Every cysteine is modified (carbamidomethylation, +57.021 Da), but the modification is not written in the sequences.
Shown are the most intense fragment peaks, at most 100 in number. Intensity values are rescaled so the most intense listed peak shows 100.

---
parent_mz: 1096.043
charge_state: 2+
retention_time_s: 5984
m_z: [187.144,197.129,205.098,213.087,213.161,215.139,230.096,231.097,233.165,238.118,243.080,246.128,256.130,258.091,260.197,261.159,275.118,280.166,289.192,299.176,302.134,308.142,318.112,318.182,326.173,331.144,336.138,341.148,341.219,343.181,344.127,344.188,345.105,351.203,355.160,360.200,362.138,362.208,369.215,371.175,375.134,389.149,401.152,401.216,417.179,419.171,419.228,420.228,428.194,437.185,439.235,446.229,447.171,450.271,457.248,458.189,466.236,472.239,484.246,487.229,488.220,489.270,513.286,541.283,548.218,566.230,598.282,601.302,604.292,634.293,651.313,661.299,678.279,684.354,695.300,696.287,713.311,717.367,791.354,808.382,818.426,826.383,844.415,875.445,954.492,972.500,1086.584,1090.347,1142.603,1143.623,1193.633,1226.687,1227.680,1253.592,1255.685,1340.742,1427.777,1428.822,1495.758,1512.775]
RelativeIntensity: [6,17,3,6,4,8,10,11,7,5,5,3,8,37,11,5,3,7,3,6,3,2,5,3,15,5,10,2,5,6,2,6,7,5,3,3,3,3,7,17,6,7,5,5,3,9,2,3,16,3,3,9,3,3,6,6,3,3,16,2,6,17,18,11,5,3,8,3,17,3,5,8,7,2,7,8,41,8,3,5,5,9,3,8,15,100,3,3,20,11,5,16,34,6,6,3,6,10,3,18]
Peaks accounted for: 260.197 is y2; 489.270 is y4; 604.292 is y5; 818.426 is y7; 875.445 is y8; 972.500 is y9; 1142.603 is y11; 1255.685 is y12; 1512.775 is y14; 215.139 is b2; 472.239 is y4-NH3; 954.492 is y9-H2O; 1495.758 is y14-NH3; 197.129 is b2-H2O; 326.173 is b3-H2O; 661.299 is b6-H2O; 187.144 is a2; 238.118 is int. PGT-H2O; 256.130 is int. PGT; 318.112 is int. EMG; 331.144 is int. CIG; 336.138 is int. MGF; 344.127 is int. TEM-H2O; 345.105 is int. DND; 362.138 is int. TEM; 369.215 is int. LPGT; 371.175 is int. PCI; 428.194 is int. PCIG; 458.189 is int. IDND; 541.283 is int. PCIGL; 598.282 is int. PGTIDN
Ranking:
#1 LTEMGFPCIGLPGTIDNDIK [99%]
Explained intensity: 45%; Backbone bonds with an ion: 10 of 19; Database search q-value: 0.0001; Measured neutral mass: 2190.071 Da; Order taken from the database: L1-T2, E3-F6, P7-C8, G10-L11, T14-I15, N17-D18, I19-K20

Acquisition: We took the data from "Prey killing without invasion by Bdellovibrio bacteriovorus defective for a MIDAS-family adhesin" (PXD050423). Recorded for this sample: organism: Escherichia coli prey with Bdellovibrio bacteriovorus predator; strain: B. bacteriovorus HD100 Δbd0875 on E. coli S17-1; material: empty bdelloplasts enriched by Percoll gradient; genotype: predator deletion of bd0875 (MIDAS adhesin). The digest was prepared with trypsin. Note that the data were acquired on Q Exactive with HCD fragmentation.